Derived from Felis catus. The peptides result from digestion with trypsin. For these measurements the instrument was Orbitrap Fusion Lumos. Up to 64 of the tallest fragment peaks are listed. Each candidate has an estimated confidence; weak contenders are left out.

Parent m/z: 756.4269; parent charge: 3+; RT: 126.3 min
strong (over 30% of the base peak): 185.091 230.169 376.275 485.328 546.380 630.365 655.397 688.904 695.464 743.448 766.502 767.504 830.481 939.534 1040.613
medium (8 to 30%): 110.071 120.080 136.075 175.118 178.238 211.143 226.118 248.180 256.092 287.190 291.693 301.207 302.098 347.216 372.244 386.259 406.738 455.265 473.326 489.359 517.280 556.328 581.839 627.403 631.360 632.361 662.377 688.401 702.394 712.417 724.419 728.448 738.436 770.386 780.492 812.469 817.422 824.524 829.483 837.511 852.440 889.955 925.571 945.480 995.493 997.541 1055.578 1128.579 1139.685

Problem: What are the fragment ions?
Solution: 830.481 b6+, 546.380 y3+, 230.169 whole tag, 630.365 b4+, 376.275 y1+, 1040.613 b8+, 743.448 b5+, 812.469 b6-H2O+, 837.511 y6+, 1128.579 y8+, 997.541 y7+, 489.359 y2+, 780.492 y5+, 1139.685 b9+, 110.071 H immonium, 517.280 b3+, 287.190 b1+, 852.440 b14-H2O++, 889.955 b15++

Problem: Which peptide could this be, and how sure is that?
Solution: (+229.16)-GETLLSPLVMC(+57.02)GPHGLK(+229.16) - 99%
Likely also present: (+229.16)-QSSVADQVGLLPQQLQAVR (3+, m/z 756.10): 175.118 y1+, 631.360 b4+, 702.394 b5+, 817.422 b6+, 939.534 y8+, 945.480 b7+